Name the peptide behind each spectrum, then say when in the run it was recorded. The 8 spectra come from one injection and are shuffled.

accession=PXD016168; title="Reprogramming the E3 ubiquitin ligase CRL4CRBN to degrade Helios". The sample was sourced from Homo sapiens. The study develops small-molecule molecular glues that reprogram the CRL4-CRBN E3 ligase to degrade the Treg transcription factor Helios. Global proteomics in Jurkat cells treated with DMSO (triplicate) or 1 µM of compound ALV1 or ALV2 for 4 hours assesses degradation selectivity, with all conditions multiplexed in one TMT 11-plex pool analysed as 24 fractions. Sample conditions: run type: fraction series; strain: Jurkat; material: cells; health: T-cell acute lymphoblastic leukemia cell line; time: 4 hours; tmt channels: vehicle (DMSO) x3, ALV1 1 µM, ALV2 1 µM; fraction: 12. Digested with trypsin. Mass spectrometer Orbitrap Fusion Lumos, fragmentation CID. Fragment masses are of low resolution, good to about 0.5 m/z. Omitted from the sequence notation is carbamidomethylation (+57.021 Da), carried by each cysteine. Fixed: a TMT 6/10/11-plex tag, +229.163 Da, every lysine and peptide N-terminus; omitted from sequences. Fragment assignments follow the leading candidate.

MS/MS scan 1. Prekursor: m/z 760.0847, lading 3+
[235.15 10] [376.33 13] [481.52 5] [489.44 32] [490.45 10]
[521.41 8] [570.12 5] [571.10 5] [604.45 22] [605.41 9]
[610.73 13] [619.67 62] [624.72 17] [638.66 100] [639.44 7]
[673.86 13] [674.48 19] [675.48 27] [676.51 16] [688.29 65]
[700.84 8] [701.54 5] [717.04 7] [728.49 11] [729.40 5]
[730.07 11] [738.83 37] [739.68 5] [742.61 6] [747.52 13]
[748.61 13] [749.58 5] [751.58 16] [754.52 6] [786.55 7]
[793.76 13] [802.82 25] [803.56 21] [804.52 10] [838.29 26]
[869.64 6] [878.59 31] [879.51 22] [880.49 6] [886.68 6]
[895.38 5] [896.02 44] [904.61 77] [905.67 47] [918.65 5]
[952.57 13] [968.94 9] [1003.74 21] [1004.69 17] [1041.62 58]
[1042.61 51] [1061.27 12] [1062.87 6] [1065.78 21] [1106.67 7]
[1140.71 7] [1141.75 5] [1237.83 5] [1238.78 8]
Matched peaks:
376.33 y1
489.44 y2
604.45 y3
675.48 y4
803.56 y5
904.61 y6
1003.74 y7
1140.71 y8
1237.83 y9
619.67 y9(2+)
700.84 y10(2+)
968.94 y15(2+)
747.52 b5
878.59 b6
1041.62 b7
570.12 b8(2+)
638.66 b9(2+)
688.29 b10(2+)
738.83 b11(2+)
802.82 b12(2+)
838.29 b13(2+)
895.38 b14(2+)
786.55 y5-NH3
490.45 y2 isotope
605.41 y3 isotope
804.52 y5 isotope
879.51 b6 isotope
905.67 y6 isotope
1004.69 y7 isotope
1141.75 y8 isotope
Assignment: LTTMAMYPHVTQADLK [0.99]
tR = 133.8 min

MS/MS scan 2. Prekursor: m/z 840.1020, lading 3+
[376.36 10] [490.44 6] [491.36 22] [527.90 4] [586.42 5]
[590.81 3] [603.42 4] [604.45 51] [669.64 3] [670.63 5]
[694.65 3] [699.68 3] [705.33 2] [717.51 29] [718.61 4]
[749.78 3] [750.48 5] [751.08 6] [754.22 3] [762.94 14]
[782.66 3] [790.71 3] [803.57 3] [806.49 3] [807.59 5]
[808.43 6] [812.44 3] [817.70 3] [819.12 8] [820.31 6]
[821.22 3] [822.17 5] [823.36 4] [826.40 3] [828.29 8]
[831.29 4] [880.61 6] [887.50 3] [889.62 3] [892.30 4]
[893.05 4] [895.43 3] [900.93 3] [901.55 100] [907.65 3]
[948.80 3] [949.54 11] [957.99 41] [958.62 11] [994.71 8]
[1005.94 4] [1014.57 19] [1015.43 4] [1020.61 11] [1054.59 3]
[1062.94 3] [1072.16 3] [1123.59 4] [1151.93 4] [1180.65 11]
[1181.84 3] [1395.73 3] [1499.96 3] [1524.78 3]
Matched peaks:
376.36 y1
491.36 y2
604.45 y3
717.51 y4
880.61 y5
994.71 y6
1123.59 y7
806.49 y11(2+)
490.44 b2
1020.61 b7
1180.65 b8
590.81 b8(2+)
1395.73 b10
1524.78 b11
762.94 b11(2+)
901.55 b13(2+)
957.99 b14(2+)
1014.57 b15(2+)
1072.16 b16(2+)
586.42 y3-H2O
803.57 b5-NH3
889.62 b6-H2O
718.61 y4 isotope
1181.84 b8 isotope
Assignment: IFSQDSLCSQENYIIDK [0.99]
tR = 174.1 min

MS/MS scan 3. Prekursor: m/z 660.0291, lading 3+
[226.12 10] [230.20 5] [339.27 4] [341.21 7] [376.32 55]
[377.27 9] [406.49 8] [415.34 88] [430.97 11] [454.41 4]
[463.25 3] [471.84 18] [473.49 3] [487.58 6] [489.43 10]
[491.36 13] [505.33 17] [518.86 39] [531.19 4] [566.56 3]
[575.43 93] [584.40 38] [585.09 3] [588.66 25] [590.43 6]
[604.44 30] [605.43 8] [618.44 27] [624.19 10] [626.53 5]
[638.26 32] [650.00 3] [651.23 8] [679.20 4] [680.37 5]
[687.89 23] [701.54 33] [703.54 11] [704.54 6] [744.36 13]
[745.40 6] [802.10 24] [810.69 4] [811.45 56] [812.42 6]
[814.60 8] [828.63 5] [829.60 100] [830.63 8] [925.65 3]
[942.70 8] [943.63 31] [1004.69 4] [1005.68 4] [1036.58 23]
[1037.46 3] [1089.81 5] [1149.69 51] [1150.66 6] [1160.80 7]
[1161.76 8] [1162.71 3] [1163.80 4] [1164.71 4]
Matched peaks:
376.32 y1
489.43 y2
604.44 y3
829.60 y5
415.34 y5(2+)
942.70 y6
471.84 y6(2+)
584.40 y8(2+)
650.00 y9(2+)
680.37 b4
811.45 b5
1036.58 b7
518.86 b7(2+)
1149.69 b8
575.43 b8(2+)
624.19 b9(2+)
687.89 b10(2+)
802.10 b12(2+)
925.65 y6-NH3
406.49 b5(2+) or y5-H2O(2+)
377.27 y1 isotope
605.43 y3 isotope
812.42 b5 isotope
830.63 y5 isotope
1037.46 b7 isotope
1150.66 b8 isotope
Assignment: YSAEMPQLPQDLK [0.99]
tR = 140.1 min

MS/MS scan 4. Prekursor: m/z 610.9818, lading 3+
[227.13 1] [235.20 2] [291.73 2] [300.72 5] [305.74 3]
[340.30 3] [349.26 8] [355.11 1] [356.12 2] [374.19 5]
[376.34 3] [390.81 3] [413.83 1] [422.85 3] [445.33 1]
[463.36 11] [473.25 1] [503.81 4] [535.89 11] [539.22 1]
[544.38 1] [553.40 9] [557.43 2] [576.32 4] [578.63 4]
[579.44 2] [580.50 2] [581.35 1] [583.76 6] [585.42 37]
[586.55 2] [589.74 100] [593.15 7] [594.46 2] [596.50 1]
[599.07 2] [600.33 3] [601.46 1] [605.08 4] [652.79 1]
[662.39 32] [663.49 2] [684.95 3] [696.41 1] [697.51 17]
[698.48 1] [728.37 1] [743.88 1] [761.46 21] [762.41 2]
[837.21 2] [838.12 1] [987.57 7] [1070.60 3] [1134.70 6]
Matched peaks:
376.34 y1
463.36 y2
600.33 y3
300.72 y3(2+)
697.51 y4
349.26 y4(2+)
422.85 y5(2+)
1070.60 y7
535.89 y7(2+)
585.42 y8(2+)
662.39 b4
761.46 b5
987.57 b7
1134.70 b8
576.32 y8-H2O(2+)
605.08 p-H2O(3+)
601.46 y3 isotope
663.49 b4 isotope
698.48 y4 isotope
762.41 b5 isotope
Assignment: DTTDVPEM(+15.99)PHSK [0.99]
tR = 20.9 min

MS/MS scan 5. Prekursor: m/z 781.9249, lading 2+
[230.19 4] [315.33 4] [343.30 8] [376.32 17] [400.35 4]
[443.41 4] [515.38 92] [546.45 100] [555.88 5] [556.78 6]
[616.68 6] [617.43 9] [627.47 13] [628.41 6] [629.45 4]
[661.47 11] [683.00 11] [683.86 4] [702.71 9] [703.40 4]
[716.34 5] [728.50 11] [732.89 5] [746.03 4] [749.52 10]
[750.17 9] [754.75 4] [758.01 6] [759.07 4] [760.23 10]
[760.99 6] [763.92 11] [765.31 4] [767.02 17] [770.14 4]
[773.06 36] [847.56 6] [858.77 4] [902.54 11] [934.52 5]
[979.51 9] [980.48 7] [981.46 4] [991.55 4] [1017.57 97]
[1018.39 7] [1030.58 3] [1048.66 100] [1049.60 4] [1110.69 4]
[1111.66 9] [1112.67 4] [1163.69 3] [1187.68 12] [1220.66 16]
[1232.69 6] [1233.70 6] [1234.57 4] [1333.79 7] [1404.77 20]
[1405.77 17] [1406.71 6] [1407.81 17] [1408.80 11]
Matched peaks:
376.32 y1
546.45 y3
661.47 y4
847.56 y6
934.52 y7
991.55 y8
1048.66 y9
1163.69 y10
1220.66 y11
343.30 b1
400.35 b2
515.38 b3
629.45 b5
716.34 b6
902.54 b8
1017.57 b9
1187.68 b11
1030.58 y9-H2O
315.33 a1
773.06 p-H2O(2+)
1018.39 b9 isotope
1049.60 y9 isotope
Assignment: LGDGGSGEDGLK [0.99]
tR = 53.3 min

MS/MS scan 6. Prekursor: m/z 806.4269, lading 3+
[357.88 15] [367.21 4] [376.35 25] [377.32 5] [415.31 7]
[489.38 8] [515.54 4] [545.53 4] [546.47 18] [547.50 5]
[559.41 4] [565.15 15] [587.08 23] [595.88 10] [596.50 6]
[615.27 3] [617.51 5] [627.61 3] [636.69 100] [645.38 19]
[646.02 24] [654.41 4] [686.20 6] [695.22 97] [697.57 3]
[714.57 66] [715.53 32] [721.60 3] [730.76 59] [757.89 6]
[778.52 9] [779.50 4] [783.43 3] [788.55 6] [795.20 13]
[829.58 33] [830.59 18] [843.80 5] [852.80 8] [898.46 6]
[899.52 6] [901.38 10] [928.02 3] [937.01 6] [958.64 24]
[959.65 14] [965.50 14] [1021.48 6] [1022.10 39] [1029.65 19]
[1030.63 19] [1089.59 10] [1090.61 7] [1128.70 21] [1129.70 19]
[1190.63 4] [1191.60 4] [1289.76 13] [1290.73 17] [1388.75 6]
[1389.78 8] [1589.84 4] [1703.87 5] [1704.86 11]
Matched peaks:
376.35 y1
489.38 y2
546.47 y3
617.51 y4
714.57 y5
357.88 y5(2+)
829.58 y6
415.31 y6(2+)
958.64 y7
1029.65 y8
515.54 y8(2+)
1128.70 y9
565.15 y9(2+)
757.89 y13(2+)
559.41 b3
1089.59 b8
1190.63 b9
595.88 b9(2+)
1289.76 b10
645.38 b10(2+)
1388.75 b11
695.22 b11(2+)
730.76 b12(2+)
795.20 b13(2+)
1703.87 b14
901.38 b15(2+)
1021.48 b18(2+)
697.57 y5-NH3
788.55 b5-H2O
587.08 b9-H2O(2+)
636.69 b10-H2O(2+)
778.52 a5
377.32 y1 isotope
547.50 y3 isotope
715.53 y5 isotope
830.59 y6 isotope
959.65 y7 isotope
1090.61 b8 isotope
1191.60 b9 isotope
Assignment: SLESCPGETVVAEDPAGLK [0.99]
tR = 116.4 min

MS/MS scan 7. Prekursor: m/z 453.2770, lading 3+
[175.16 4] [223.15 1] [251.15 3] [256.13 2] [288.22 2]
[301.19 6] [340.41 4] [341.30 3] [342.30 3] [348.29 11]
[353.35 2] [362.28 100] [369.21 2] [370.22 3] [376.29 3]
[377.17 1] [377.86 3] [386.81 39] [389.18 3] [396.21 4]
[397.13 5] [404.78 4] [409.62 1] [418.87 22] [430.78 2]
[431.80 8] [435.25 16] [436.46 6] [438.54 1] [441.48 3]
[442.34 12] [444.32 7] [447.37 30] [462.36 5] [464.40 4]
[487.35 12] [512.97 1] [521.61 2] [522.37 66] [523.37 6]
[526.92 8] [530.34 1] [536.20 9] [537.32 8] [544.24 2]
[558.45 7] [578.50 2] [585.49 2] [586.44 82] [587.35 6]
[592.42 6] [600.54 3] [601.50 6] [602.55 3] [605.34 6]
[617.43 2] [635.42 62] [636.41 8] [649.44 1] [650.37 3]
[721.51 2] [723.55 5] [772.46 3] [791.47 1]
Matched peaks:
175.16 y1
435.25 y3
522.37 y4
635.42 y5
772.46 y6
386.81 y6(2+)
348.29 y9(3+)
487.35 b3
586.44 b4
723.55 b5
362.28 b5(2+)
418.87 b6(2+)
462.36 b7(2+)
536.20 b8(2+)
592.42 b9(2+)
526.92 b8-H2O(2+)
447.37 p-H2O(3+)
523.37 y4 isotope
587.35 b4 isotope
636.41 y5 isotope
Assignment: SLGVHLSFIR [0.99]
tR = 113.8 min

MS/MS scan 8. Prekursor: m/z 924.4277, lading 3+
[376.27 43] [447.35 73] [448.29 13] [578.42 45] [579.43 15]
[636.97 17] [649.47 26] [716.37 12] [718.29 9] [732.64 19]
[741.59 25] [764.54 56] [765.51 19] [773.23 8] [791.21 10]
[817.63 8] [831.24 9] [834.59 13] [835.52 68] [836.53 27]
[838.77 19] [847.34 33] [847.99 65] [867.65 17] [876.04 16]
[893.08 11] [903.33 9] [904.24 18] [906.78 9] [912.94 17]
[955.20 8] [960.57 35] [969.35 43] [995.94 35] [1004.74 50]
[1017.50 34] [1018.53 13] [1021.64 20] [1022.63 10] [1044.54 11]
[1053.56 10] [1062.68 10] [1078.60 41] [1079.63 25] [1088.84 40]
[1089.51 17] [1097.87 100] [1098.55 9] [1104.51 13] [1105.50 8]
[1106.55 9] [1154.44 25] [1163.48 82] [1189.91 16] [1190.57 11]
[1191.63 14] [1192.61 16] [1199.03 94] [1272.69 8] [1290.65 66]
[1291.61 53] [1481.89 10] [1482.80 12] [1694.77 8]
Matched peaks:
376.27 y1
447.35 y2
578.42 y3
649.47 y4
764.54 y5
835.52 y6
1021.64 y7
1078.60 y8
1481.89 y12
741.59 y12(2+)
791.21 y13(2+)
834.59 y14(2+)
716.37 b4
1017.50 b7
1104.51 b8
1290.65 b10
847.34 b14(2+)
876.04 b15(2+)
969.35 b16(2+)
1004.74 b17(2+)
1097.87 b19(2+)
1192.61 y9-NH3
732.64 y12-H2O(2+)
1272.69 b10-H2O
1191.63 b9 or y9-H2O
448.29 y2 isotope
579.43 y3 isotope
765.51 y5 isotope
836.53 y6 isotope
1018.53 b7 isotope
1022.63 y7 isotope
1079.63 y8 isotope
1105.50 b8 isotope
1291.61 b10 isotope
Assignment: ENENDGESSVGTNMGWADAMAK [0.99]
tR = 120.3 min